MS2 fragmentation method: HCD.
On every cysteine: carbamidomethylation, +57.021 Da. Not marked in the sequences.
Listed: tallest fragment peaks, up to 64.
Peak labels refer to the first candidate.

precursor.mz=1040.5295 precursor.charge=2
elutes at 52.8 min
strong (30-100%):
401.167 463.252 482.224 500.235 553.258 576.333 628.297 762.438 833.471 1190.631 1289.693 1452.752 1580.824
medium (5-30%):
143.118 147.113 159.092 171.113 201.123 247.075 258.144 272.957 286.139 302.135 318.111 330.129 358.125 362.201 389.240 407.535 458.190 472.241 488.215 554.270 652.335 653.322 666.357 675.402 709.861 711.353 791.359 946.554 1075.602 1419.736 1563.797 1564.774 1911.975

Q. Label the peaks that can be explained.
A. 401.167 is b4 | 1190.631 is y11 | 1452.752 is y13 | 1289.693 is y12 | 500.235 is b5 | 576.333 is y5 | 833.471 is y8 | 1580.824 is y14 | 463.252 is y4 | 482.224 is b5-18 | 628.297 is b6 | 762.438 is y7 | 946.554 is y9 | 171.113 is b2 | 1563.797 is y14-17 | 791.359 is b7 | 1075.602 is y10 | 330.129 is int(VDD) | 362.201 is y3 | 472.241 is a5 | 675.402 is y6 | 143.118 is a2 | 286.139 is b3 | 458.190 is int(DDVQ) | 258.144 is a3 | 147.113 is y1

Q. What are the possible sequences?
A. AVDDVQYVDEIASVLTSQK
Assignment confidence: 99%

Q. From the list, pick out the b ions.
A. b2, b3, b4, b5, b6 and b7.

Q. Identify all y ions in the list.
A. y1, y3, y4, y5, y6, y7, y8, y9, y10, y11, y12, y13 and y14.

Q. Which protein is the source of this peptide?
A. Xaa-Pro dipeptidase (PEPD, P12955), residues 122 to 140.

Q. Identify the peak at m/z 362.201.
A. m/z 362.201, ion y3, the last 3 residues (SQK), charge 1+.